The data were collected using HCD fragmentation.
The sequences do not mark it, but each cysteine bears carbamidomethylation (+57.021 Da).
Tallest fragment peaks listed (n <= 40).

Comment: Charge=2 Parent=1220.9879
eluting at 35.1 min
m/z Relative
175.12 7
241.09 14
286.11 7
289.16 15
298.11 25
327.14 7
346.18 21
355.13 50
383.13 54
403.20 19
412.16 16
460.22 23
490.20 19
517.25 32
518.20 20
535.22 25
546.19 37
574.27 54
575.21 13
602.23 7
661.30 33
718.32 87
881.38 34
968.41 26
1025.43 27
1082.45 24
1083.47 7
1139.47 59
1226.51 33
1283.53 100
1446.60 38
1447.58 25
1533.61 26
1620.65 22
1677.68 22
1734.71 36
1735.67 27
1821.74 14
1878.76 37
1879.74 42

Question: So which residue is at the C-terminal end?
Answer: Glycine (G)

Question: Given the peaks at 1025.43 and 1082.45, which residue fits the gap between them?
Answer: It works out to 57.02, which fits glycine (G) (residue mass 57.02).

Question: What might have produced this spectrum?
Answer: GGGGGGYGSGGSSYGSGGGSYGSGGGGGGGRG (confidence 0.90)

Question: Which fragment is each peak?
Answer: {"289.16": "y(3)", "346.18": "y(4)", "403.20": "y(5)", "460.22": "y(6)", "517.25": "y(7)", "574.27": "y(8)", "718.32": "y(10)", "1025.43": "y(13)", "1082.45": "y(14)", "1139.47": "y(15)", "1283.53": "y(17)", "1677.68": "y(21)", "1734.71": "y(22)", "1878.76": "y(24)", "968.41": "y(25)(2+)", "286.11": "b(5)"}